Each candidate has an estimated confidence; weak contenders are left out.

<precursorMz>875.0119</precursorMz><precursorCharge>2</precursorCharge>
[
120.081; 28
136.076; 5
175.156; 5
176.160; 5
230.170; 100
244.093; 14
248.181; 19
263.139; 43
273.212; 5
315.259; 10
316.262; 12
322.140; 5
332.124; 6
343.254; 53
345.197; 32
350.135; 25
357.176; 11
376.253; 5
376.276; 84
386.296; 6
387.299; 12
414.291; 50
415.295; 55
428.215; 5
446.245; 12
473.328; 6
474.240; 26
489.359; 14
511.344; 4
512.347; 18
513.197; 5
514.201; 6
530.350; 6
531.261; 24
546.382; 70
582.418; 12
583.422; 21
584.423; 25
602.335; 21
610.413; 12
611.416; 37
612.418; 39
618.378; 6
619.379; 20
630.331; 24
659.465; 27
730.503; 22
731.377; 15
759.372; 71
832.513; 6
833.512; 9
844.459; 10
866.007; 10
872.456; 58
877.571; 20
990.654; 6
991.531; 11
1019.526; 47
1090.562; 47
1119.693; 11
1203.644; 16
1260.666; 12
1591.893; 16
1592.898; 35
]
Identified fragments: 376.276 y(1) +K[TMT6plex]; 489.359 y(2) +I; 546.382 y(3) +G; 659.465 y(4) +I; 730.503 y(5) +A; 877.571 y(6) +F; 990.654 y(7) +L; 1119.693 y(8) +E; 345.197 b(1) +[TMT6plex]-D; 474.240 b(2) +E; 531.261 b(3) +G; 630.331 b(4) +V; 759.372 b(5) +E; 872.456 b(6) +L; 1019.526 b(7) +F; 1090.562 b(8) +A; 1203.644 b(9) +I; 1260.666 b(10) +G; 446.245 a(2); 602.335 a(4); 731.377 a(5); 844.459 a(6); 991.531 a(7); 866.007 parent-H2O++; 120.081 F immonium; 230.170 cleaved tag
Putative IDs:
- [TMT6plex]-DEGVELFAIGIK[TMT6plex], probability 99%
Monoisotopic mass: 1748.0126 Da
Share of listed intensity explained: 57%
From protein: Collagen alpha-1(XII) chain (COL12A1, Q99715)
Organism: Homo sapiens
Observed mass: 1748.009 Da
Order not shown by the fragments: none

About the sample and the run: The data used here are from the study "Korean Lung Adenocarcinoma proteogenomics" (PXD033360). Origin (species): Homo sapiens. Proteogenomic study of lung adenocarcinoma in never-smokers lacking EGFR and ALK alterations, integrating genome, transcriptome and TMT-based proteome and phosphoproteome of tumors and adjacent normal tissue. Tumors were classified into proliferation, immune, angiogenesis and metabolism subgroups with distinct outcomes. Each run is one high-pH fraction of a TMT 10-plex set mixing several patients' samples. Sample conditions: material: lung tissue; clinical group: never-smoker lung adenocarcinoma without EGFR or ALK alteration; extract: tryptic peptides, high-pH reversed-phase fraction, global proteome; fraction: 12. Digestion was done with trypsin. Instrument: Q Exactive (fragmentation by HCD).